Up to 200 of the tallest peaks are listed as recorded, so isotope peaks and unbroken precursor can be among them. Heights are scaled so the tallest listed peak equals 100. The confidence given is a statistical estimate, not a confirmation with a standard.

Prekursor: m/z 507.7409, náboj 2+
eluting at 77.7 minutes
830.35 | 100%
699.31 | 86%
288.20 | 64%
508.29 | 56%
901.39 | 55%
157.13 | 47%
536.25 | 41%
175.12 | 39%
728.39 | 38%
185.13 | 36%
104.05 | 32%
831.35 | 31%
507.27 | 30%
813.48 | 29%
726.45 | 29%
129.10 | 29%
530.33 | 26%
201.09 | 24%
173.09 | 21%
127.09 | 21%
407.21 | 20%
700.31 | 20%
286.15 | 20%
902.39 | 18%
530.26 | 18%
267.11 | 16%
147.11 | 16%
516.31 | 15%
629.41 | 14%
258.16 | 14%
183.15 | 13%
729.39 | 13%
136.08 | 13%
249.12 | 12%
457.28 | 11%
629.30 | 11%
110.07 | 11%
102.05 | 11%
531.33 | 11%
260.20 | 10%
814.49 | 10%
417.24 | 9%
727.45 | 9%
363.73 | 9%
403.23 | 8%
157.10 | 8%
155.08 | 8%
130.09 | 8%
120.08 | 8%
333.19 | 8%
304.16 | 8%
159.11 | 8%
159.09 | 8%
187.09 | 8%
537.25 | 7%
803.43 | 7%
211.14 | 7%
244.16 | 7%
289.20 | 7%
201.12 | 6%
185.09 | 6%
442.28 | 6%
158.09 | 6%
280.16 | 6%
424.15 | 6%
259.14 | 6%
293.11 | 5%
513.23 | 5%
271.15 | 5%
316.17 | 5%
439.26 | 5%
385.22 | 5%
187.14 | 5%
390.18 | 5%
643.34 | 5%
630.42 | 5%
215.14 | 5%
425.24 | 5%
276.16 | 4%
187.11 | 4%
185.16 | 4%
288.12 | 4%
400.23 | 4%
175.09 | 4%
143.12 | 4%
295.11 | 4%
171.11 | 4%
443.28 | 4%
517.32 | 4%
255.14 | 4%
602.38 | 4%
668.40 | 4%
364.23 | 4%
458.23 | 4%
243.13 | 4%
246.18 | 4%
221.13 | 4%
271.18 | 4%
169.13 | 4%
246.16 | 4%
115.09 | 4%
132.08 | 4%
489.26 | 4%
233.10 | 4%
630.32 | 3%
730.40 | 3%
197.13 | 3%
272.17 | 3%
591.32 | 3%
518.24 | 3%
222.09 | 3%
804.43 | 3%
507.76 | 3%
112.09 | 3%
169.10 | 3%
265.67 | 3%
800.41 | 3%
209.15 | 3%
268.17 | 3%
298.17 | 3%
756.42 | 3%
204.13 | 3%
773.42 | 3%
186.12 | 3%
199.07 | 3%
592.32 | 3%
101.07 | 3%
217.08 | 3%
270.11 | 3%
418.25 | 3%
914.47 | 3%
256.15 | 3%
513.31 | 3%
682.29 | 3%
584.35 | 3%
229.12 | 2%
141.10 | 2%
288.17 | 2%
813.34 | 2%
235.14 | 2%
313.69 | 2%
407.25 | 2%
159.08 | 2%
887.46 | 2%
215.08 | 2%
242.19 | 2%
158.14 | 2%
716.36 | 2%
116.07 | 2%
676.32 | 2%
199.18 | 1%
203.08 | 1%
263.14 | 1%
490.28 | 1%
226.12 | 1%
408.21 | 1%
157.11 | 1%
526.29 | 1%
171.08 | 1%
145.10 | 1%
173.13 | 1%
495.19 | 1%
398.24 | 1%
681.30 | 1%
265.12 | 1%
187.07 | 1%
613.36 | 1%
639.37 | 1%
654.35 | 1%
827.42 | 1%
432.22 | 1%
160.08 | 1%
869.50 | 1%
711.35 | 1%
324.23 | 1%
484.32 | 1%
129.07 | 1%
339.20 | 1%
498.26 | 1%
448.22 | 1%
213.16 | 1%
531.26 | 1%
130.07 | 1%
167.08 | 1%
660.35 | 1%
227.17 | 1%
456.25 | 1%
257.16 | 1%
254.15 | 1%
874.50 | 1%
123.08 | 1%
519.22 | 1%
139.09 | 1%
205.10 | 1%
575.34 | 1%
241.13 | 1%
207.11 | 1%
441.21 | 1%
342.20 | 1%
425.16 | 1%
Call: LAMYEMTR
Reliability: firm
Modified residues: none
Formula: C43H71N11O13S2
Calculated mass: 1013.4674 Da
Error: -0.2 ppm
Bond coverage: 7 of 7
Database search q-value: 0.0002
Protein: Transcription antitermination protein NusB (nusB, Q9KPU5)
Precursor neutral mass: 1013.467 Da
Residues whose order the peaks leave open: none
Explained peaks: 830.35: y6+ | 699.31: y5+ | 901.39: y7+ | 157.13: a2+ | 536.25: y4+ | 175.12: y1+ | 185.13: b2+ | 104.05: Imm-M | 831.35: y6+ 13C | 407.21: y3+ | 700.31: y5+ 13C | 902.39: y7+ 13C | 267.11: int MY-CO | 136.08: Imm-Y | 102.05: Imm-E | 537.25: y4+ 13C | 158.09: y1-NH3+ | 424.15: int MYE | 259.14: y2-NH3+ | 293.11: int YE | 316.17: b3+ | 390.18: y3-NH3+ | 276.16: y2+ | 175.09: int AM-CO | 295.11: int MY | 233.10: int MT | 518.24: y4-H2O+ | 112.09: Imm-R-NH3 | 682.29: y5-NH3+ | 288.17: a3+ | 215.08: int MT-H2O | 158.14: a2+ 13C | 203.08: int AM | 408.21: y3+ 13C | 157.11: y1-H2O+ | 495.19: int AMYE | 681.30: y5-H2O+ | 265.12: int YE-CO | 519.22: y4-NH3+ | 205.10: int MT-CO | 425.16: int MYE 13C

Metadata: Organism(s): Vibrio cholerae O1 biovar El Tor str. N16961. Recorded for this sample: material: cell lysate immunoprecipitate; genotype: wild type with SPA-tagged vcdP over-expression plasmid; treatment: anti-FLAG pull-down; medium: LB; time: mid-log phase. Proteins were subjected to digestion with trypsin. Peptides were fragmented with HCD and the spectra were recorded on Q Exactive Plus.